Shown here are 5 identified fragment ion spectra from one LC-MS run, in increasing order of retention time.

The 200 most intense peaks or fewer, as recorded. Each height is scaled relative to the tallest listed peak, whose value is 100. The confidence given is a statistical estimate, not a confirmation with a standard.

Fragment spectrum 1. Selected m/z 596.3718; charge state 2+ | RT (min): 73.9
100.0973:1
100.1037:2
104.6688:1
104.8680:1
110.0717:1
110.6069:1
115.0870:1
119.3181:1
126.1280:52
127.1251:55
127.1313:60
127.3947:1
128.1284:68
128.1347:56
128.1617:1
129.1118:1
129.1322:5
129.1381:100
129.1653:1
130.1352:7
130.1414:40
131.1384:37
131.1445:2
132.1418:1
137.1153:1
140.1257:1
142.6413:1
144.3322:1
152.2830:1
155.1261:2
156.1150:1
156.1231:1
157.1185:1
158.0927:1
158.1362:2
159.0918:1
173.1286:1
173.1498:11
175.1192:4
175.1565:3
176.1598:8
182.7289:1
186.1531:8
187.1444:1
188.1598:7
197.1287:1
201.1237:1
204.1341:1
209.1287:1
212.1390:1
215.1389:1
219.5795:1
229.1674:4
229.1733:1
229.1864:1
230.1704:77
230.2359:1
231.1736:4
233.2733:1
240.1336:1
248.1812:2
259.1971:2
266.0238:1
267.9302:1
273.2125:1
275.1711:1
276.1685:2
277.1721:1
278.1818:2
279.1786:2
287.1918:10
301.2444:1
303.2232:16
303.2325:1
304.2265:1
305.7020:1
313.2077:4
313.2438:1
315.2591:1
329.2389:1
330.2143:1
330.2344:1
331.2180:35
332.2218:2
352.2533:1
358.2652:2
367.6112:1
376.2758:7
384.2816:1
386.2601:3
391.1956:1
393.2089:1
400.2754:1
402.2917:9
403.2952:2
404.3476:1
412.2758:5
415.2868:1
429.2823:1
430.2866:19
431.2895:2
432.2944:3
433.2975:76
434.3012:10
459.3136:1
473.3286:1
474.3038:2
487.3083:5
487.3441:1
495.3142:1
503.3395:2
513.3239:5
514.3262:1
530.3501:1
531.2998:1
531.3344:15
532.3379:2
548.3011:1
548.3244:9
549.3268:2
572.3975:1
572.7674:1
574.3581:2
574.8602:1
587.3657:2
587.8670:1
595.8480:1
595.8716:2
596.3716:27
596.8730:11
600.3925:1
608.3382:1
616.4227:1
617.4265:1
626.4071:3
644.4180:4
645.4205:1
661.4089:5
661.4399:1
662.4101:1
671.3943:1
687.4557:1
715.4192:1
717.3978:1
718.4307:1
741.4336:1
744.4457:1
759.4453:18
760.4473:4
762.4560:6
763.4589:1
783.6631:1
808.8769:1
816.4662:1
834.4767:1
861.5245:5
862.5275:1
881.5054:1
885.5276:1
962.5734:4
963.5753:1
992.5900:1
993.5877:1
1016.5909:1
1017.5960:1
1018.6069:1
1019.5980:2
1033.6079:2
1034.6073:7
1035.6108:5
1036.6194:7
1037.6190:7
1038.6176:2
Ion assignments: 126.1280 reporter ion | 127.1251 reporter ion | 127.1313 reporter ion | 128.1284 reporter ion | 128.1347 reporter ion | 129.1322 reporter ion | 129.1381 reporter ion | 130.1352 reporter ion | 130.1414 reporter ion | 131.1384 reporter ion | 131.1445 reporter ion | 132.1418 reporter ion M+1 | 173.1286 internal VT-28 | 187.1444 internal TL-28 | 197.1287 internal TL-18 | 201.1237 internal VT | 215.1389 internal TL | 230.1704 intact tag | 231.1736 intact tag M+1 | 303.2232 a1 | 304.2265 a1 M+1 | 331.2180 b1 | 332.2218 b1 M+1 | 358.2652 y1-18 | 376.2758 y1 | 402.2917 a2 | 403.2952 a2 M+1 | 412.2758 b2-18 | 415.2868 y2-18 | 430.2866 b2 | 431.2895 b2 M+1 | 433.2975 y2 | 434.3012 y2 M+1 | 503.3395 a3 | 513.3239 b3-18 | 514.3262 b3-18 M+1 | 531.2998 y3-17 | 531.3344 b3 | 532.3379 b3 M+1 | 548.3244 y3 | 549.3268 y3 M+1 | 587.3657 precursor-18(2+) | 587.8670 precursor-18(2+) M+1 | 596.3716 precursor(2+) | 596.8730 precursor(2+) M+1 | 616.4227 a4 | 617.4265 a4 M+1 | 626.4071 b4-18 | 644.4180 b4 | 645.4205 b4 M+1 | 661.4089 y4 | 662.4101 y4 M+1 | 741.4336 b5-18 | 744.4457 y5-18 | 759.4453 b5 | 760.4473 b5 M+1 | 762.4560 y5 | 763.4589 y5 M+1 | 816.4662 b6 | 861.5245 y6 | 862.5275 y6 M+1
Matches:
1) [TMT6plex]-TVTLDGK[TMT6plex]: confident, 99%

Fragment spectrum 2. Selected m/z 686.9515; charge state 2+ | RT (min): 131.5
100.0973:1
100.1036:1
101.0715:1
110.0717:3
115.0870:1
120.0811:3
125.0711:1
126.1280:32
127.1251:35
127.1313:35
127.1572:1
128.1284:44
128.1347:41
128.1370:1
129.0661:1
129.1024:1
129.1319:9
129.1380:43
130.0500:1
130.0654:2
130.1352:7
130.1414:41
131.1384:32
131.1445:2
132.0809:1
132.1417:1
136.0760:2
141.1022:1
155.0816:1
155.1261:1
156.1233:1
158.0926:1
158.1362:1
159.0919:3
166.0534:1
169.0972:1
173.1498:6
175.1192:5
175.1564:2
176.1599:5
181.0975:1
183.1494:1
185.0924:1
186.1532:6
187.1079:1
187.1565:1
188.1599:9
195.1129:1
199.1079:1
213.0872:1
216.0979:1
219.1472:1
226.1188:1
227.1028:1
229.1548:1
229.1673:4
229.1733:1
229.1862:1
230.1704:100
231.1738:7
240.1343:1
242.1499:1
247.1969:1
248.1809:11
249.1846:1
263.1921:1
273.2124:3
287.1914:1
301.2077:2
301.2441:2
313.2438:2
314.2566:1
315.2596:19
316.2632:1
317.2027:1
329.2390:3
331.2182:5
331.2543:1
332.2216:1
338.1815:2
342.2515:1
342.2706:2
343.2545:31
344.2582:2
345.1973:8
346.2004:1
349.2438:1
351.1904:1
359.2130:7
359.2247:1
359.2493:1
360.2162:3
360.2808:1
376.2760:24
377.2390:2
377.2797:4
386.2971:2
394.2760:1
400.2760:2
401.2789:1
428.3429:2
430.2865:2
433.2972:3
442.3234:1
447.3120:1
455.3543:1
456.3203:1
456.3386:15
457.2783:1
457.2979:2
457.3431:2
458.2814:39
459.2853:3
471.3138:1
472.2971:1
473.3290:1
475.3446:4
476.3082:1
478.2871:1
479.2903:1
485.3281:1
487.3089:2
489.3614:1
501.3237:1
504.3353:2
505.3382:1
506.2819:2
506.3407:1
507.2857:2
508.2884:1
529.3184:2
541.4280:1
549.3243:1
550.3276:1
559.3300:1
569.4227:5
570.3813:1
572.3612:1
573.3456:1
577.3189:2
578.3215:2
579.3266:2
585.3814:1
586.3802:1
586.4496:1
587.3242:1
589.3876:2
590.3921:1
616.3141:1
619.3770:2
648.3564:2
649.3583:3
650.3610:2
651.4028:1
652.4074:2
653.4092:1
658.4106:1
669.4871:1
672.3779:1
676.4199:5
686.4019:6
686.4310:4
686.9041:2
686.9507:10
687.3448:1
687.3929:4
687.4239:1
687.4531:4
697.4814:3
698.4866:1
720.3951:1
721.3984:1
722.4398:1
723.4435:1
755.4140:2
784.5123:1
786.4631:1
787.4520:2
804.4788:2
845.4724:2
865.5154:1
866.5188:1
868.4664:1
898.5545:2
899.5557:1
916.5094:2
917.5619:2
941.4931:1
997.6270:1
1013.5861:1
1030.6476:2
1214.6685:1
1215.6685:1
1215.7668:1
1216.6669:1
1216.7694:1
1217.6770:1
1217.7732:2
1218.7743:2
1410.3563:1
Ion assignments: 101.0715 imm Q | 126.1280 reporter ion | 127.1251 reporter ion | 127.1313 reporter ion | 128.1284 reporter ion | 128.1347 reporter ion | 128.1370 reporter ion | 129.1319 reporter ion | 129.1380 reporter ion | 130.1352 reporter ion | 130.1414 reporter ion | 131.1384 reporter ion | 131.1445 reporter ion | 132.1417 reporter ion M+1 | 230.1704 intact tag | 231.1738 intact tag M+1 | 315.2596 a1 | 316.2632 a1 M+1 | 343.2545 b1 | 344.2582 b1 M+1 | 359.2493 y1-17 | 376.2760 y1 | 377.2797 y1 M+1 | 428.3429 a2 | 456.3386 b2 | 457.3431 b2 M+1 | 475.3446 y2 | 541.4280 a3 | 569.4227 b3 | 572.3612 y3-17 | 589.3876 y3 | 590.3921 y3 M+1 | 658.4106 y4-18 | 669.4871 a4 | 676.4199 y4 | 686.9507 precursor(2+) | 697.4814 b4 | 698.4866 b4 M+1 | 784.5123 b5 | 786.4631 y5-18 | 787.4520 y5-17 | 804.4788 y5 | 898.5545 b6 | 899.5557 b6 M+1 | 917.5619 y6 | 997.6270 b7 | 1030.6476 y7
Matches:
1) [TMT6plex]-LLLQSNVK[TMT6plex]: confident, 99%
Looks chimeric with: [TMT6plex]-EFAAAFQK[TMT6plex] [z=2] - 504.3353 y2 | 506.2819 b2 | 577.3189 b3 | 648.3564 b4 | 651.4028 y3 | 722.4398 y4

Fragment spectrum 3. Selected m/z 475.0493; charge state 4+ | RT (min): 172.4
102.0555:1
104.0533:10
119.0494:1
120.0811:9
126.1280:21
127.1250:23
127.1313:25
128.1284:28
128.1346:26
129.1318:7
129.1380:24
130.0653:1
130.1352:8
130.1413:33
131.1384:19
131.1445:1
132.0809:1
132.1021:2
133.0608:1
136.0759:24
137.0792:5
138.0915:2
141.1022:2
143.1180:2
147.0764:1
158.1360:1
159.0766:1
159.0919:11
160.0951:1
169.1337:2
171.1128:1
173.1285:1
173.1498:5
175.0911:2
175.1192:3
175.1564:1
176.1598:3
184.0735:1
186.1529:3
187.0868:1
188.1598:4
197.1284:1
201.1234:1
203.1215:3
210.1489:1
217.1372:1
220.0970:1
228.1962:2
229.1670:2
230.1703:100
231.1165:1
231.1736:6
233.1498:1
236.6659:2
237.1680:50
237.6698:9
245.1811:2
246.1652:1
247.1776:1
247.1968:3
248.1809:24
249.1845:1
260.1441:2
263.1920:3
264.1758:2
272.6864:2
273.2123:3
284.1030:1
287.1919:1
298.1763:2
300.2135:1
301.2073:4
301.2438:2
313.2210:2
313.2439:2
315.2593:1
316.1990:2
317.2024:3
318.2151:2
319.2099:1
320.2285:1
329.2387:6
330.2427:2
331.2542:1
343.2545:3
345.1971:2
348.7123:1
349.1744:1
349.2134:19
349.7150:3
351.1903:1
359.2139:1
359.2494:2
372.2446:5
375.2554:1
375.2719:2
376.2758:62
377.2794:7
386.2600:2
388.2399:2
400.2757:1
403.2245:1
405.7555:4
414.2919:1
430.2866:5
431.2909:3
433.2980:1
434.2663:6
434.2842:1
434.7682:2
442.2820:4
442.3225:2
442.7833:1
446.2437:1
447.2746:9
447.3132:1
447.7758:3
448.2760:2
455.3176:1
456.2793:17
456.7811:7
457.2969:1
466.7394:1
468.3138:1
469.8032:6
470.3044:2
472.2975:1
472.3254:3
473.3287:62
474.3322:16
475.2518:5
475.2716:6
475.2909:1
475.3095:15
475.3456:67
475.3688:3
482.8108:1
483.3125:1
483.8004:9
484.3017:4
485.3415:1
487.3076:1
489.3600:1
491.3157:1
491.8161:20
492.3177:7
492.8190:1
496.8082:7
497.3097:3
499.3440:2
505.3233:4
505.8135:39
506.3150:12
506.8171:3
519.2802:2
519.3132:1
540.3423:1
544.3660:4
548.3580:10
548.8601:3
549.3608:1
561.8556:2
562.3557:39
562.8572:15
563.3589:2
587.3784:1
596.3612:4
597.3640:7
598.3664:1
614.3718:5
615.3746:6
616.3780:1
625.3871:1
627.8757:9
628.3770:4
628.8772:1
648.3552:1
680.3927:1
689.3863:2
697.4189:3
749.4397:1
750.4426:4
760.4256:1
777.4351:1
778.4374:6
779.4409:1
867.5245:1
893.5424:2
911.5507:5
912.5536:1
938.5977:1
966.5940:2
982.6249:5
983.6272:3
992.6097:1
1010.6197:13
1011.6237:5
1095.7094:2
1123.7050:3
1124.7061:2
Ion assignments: 104.0533 imm M | 126.1280 reporter ion | 127.1250 reporter ion | 127.1313 reporter ion | 128.1284 reporter ion | 128.1346 reporter ion | 129.1318 reporter ion | 129.1380 reporter ion | 130.1352 reporter ion | 130.1413 reporter ion | 131.1384 reporter ion | 131.1445 reporter ion | 143.1180 internal VA-28 | 171.1128 internal VA | 173.1285 internal TV-28 | 201.1234 internal TV | 203.1215 internal MV-28 | 230.1703 intact tag | 231.1165 internal MV | 231.1736 intact tag M+1 | 237.1680 y2(2+) | 237.6698 y2(2+) M+1 | 264.1758 y3-17(2+) | 272.6864 y3(2+) | 301.2438 a1 | 329.2387 b1 | 330.2427 b1 M+1 | 349.2134 b4(2+) | 349.7150 b4(2+) M+1 | 359.2494 y1-17 | 376.2758 y1 | 377.2794 y1 M+1 | 405.7555 b5(2+) | 447.2746 b6-18(2+) | 447.7758 b6-18(2+) M+1 | 448.2760 b6-18(2+) M+2 | 455.3176 y2-18 | 456.2793 b6(2+) | 456.7811 b6(2+) M+1 | 468.3138 b2-17 | 473.3287 y2 | 474.3322 y2 M+1 | 485.3415 b2 | 496.8082 b7-18(2+) | 497.3097 b7-18(2+) M+1 | 505.8135 b7(2+) | 506.3150 b7(2+) M+1 | 506.8171 b7(2+) M+2 | 544.3660 y3 | 562.3557 b8(2+) | 562.8572 b8(2+) M+1 | 563.3589 b8(2+) M+2 | 627.8757 b9(2+) | 628.3770 b9(2+) M+1 | 628.8772 b9(2+) M+2 | 680.3927 b4-17 | 697.4189 b4 | 893.5424 b6-18 | 911.5507 b6 | 912.5536 b6 M+1 | 982.6249 a7 | 983.6272 a7 M+1 | 992.6097 b7-18 | 1010.6197 b7 | 1011.6237 b7 M+1 | 1095.7094 a8 | 1123.7050 b8 | 1124.7061 b8 M+1
Matches:
1) [TMT6plex]-VRPDLTVIMVAPK[TMT6plex]: confident, 99%

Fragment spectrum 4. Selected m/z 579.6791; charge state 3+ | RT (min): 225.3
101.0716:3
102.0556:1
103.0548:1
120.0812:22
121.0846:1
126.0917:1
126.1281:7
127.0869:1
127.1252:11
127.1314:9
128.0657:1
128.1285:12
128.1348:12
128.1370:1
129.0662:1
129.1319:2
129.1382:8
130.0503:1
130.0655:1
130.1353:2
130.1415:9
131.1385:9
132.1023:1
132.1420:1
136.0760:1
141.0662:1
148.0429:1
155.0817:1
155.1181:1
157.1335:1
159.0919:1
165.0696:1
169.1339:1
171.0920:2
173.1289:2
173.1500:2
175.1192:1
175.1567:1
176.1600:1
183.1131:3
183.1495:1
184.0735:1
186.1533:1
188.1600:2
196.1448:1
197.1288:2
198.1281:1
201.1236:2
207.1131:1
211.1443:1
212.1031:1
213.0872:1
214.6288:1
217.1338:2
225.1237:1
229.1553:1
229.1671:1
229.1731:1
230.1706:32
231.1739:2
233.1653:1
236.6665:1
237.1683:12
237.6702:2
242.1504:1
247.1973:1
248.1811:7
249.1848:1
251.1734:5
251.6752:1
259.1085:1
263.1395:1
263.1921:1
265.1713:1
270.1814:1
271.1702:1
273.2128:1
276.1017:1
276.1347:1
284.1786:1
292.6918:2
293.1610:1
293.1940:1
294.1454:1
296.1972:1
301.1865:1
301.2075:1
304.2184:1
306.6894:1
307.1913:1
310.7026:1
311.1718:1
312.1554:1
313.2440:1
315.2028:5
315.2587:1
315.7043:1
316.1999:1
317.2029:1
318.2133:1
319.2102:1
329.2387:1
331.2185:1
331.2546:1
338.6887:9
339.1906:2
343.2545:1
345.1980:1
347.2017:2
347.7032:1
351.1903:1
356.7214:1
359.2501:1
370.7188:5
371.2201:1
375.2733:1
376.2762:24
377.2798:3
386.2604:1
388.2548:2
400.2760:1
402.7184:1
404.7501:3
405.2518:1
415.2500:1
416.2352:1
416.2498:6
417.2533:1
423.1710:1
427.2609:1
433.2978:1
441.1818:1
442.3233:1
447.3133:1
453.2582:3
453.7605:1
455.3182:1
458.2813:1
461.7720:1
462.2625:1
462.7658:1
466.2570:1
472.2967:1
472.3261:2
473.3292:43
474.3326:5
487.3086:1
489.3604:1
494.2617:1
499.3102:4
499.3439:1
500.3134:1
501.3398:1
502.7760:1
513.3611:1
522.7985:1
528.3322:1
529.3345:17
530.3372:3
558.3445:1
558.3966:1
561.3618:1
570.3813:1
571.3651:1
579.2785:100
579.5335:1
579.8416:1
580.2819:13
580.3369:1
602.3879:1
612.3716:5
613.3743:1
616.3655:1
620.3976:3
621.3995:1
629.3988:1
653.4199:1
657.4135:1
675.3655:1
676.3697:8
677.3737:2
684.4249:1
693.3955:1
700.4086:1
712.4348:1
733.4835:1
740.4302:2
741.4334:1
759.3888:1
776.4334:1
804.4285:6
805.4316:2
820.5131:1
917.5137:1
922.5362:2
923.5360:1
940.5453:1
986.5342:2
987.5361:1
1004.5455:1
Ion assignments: 101.0716 imm Q | 120.0812 imm F | 121.0846 imm F M+1 | 126.1281 reporter ion | 127.1252 reporter ion | 127.1314 reporter ion | 128.1285 reporter ion | 128.1348 reporter ion | 128.1370 reporter ion | 129.1319 reporter ion | 129.1382 reporter ion | 130.1353 reporter ion | 130.1415 reporter ion | 131.1385 reporter ion | 132.1420 reporter ion M+1 | 159.0919 imm W | 173.1289 internal LS-28 | 183.1131 internal LS-18 | 201.1236 internal LS | 230.1706 intact tag | 231.1739 intact tag M+1 | 237.1683 y2(2+) | 237.6702 y2(2+) M+1 | 242.1504 internal QL | 276.1017 internal M[Oxidation]Q | 310.7026 y3(2+) | 359.2501 y1-17 | 376.2762 y1 | 377.2798 y1 M+1 | 388.2548 a1 | 416.2498 b1 | 417.2533 b1 M+1 | 455.3182 y2-18 | 473.3292 y2 | 474.3326 y2 M+1 | 501.3398 a2 | 529.3345 b2 | 530.3372 b2 M+1 | 558.3445 precursor-64(3+) | 602.3879 y3-18 | 612.3716 b3-64 | 613.3743 b3-64 M+1 | 620.3976 y3 | 621.3995 y3 M+1 | 676.3697 b3 | 677.3737 b3 M+1 | 733.4835 y4 | 740.4302 b4-64 | 741.4334 b4-64 M+1 | 776.4334 a4 | 804.4285 b4 | 805.4316 b4 M+1 | 820.5131 y5 | 917.5137 b5 | 940.5453 b6-64 | 986.5342 b6-18 | 987.5361 b6-18 M+1 | 1004.5455 b6
Matches:
1) [TMT6plex]-WLM[Oxidation]QLSLFPK[TMT6plex]: confident, 99%

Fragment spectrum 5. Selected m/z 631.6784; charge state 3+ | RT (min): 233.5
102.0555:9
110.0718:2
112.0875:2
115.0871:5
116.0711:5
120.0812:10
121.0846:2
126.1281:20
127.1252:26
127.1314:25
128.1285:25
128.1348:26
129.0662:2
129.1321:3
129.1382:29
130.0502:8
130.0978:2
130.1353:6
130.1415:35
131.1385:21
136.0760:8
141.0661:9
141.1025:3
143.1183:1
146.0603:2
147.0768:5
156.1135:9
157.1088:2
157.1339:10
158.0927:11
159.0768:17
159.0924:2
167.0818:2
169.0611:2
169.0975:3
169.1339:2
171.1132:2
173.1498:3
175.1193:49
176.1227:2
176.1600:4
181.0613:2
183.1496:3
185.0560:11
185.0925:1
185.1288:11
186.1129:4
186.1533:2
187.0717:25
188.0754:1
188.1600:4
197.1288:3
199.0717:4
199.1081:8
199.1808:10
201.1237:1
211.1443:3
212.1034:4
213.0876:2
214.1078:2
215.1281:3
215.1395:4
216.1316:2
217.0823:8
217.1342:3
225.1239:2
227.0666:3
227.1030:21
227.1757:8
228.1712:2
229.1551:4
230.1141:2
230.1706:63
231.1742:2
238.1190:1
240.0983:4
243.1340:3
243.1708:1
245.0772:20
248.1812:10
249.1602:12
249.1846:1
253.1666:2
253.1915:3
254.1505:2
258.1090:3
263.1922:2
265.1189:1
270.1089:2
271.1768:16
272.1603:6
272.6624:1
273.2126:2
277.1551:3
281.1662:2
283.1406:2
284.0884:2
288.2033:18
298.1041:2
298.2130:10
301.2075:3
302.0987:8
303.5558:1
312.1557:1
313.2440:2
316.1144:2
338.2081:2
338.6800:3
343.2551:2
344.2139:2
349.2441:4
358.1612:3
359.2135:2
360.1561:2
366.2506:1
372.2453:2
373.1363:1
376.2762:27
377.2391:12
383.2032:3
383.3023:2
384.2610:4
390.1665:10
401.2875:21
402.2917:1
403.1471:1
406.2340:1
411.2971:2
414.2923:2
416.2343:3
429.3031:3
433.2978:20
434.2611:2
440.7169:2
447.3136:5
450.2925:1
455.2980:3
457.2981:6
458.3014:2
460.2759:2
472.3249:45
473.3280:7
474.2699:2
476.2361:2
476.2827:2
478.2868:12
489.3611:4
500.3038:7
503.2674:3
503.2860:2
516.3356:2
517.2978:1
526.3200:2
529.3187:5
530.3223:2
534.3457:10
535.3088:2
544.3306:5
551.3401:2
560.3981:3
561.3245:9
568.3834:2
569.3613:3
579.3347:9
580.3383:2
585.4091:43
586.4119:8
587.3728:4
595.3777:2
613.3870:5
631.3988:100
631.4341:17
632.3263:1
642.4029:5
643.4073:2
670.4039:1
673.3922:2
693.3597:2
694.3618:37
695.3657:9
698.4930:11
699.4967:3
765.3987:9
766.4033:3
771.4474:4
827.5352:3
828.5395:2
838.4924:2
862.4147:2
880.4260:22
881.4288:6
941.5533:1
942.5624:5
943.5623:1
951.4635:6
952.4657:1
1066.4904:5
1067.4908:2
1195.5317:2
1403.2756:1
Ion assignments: 102.0555 imm E | 112.0875 imm R-17 | 120.0812 imm F | 121.0846 imm F M+1 | 126.1281 reporter ion | 127.1252 reporter ion | 127.1314 reporter ion | 128.1285 reporter ion | 128.1348 reporter ion | 129.1321 reporter ion | 129.1382 reporter ion | 130.1353 reporter ion | 130.1415 reporter ion | 131.1385 reporter ion | 157.1088 y1-18 | 157.1339 internal LA-28 | 158.0927 y1-17 | 159.0768 internal DA-28 | 175.1193 y1 | 176.1227 y1 M+1 | 185.1288 internal LA | 187.0717 internal DA | 188.0754 internal DA M+1 | 199.0717 internal TD-18 | 199.1808 internal LL-28 | 215.1395 internal EL-28 | 217.0823 internal TD | 225.1239 internal EL-18 | 227.0666 internal DE-18 | 227.1757 internal LL | 230.1706 intact tag | 231.1742 intact tag M+1 | 243.1340 internal EL | 245.0772 internal DE | 258.1090 internal ADA | 271.1768 y2-17 | 288.2033 y2 | 298.1041 internal ADE-18 | 298.2130 internal LLA | 302.0987 internal DAD | 316.1144 internal ADE | 349.2441 a1 | 358.1612 internal DEL | 373.1363 internal DADA | 377.2391 b1 | 384.2610 y3-17 | 401.2875 y3 | 402.2917 y3 M+1 | 403.1471 internal TDAD | 411.2971 internal LLAL | 450.2925 a2 | 455.2980 y4-17 | 460.2759 b2-18 | 472.3249 y4 | 473.3280 y4 M+1 | 478.2868 b2 | 551.3401 a3 | 561.3245 b3-18 | 568.3834 y5-17 | 579.3347 b3 | 580.3383 b3 M+1 | 585.4091 y5 | 586.4119 y5 M+1 | 694.3618 b4 | 695.3657 b4 M+1 | 698.4930 y6 | 699.4967 y6 M+1 | 765.3987 b5 | 766.4033 b5 M+1 | 827.5352 y7 | 828.5395 y7 M+1 | 862.4147 b6-18 | 880.4260 b6 | 881.4288 b6 M+1 | 942.5624 y8 | 943.5623 y8 M+1 | 951.4635 b7 | 952.4657 b7 M+1 | 1066.4904 b8 | 1067.4908 b8 M+1 | 1195.5317 b9
Matches:
1) [TMT6plex]-FTTDADADELLALLR: confident, 99%

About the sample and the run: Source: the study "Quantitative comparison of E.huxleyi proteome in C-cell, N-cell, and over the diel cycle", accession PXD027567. Sampled organism(s): Emiliania huxleyi. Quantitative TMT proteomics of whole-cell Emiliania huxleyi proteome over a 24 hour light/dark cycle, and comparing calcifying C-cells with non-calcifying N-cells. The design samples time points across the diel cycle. Enzyme: trypsin. Mass spectrometer: Q Exactive HF. Fragmentation method: HCD.